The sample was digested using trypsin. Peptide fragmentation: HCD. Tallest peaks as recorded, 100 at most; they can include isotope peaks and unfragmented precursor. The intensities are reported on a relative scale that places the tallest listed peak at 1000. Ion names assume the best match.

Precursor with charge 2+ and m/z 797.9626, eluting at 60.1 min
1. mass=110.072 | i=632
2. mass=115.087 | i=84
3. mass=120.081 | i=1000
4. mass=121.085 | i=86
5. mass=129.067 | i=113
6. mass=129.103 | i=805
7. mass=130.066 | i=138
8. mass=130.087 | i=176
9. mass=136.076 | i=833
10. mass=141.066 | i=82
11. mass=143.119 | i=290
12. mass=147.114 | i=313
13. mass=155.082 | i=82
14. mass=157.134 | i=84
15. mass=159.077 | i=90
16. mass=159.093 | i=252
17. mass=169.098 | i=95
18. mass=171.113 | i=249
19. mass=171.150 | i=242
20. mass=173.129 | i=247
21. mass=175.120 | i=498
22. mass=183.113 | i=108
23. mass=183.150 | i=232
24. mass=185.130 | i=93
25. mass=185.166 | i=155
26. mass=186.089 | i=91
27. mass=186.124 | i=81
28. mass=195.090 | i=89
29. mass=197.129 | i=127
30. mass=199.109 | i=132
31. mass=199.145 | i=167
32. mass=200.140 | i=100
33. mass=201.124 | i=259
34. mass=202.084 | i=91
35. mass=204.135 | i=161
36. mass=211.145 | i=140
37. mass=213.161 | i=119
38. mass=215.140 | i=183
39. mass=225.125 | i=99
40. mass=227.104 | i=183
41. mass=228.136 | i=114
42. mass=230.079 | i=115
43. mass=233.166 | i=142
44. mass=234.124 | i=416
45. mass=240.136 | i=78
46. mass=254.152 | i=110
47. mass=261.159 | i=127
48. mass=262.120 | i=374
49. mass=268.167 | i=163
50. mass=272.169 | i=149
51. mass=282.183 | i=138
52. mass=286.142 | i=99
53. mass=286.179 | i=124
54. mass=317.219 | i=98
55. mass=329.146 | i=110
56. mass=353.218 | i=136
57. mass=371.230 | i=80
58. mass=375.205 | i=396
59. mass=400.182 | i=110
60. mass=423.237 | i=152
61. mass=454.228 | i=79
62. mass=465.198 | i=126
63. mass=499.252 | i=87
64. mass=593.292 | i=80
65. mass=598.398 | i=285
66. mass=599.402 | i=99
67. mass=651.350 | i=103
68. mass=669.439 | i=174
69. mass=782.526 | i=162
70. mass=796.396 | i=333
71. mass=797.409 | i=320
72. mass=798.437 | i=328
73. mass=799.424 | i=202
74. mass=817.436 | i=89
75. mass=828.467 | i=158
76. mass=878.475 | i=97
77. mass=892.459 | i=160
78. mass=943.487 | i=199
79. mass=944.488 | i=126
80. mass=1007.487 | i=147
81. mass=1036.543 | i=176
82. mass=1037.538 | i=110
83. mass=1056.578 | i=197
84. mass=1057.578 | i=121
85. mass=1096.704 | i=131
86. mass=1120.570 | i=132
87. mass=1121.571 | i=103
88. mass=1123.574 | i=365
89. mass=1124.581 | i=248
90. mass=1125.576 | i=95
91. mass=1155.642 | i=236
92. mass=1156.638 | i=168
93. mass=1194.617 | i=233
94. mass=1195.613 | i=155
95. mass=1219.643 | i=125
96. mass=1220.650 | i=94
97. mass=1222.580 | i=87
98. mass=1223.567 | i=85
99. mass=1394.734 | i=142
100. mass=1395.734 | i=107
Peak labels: 147.114 = y1 +K | 204.135 = y2 +G | 317.219 = y3 +I | 598.398 = y6 +PAL | 669.439 = y7 +A | 782.526 = y8 +I | 171.113 = b2 +AV | 286.142 = b3 +D | 400.182 = b4 +N | 499.252 = b5 +V | 129.103 = y1-H2O | 130.087 = y1-NH3 | 186.124 = y2-H2O | 143.119 = a2 | 599.402 = y6 iso1
Putative IDs:
1. AVDNVNSIIAPALIGK (prob. 0.90)
Monoisotopic mass: 1593.9090 Da | Mass error: +1.0 ppm | Backbone bonds with an ion: 10 of 15 | Precursor neutral mass: 1593.911 Da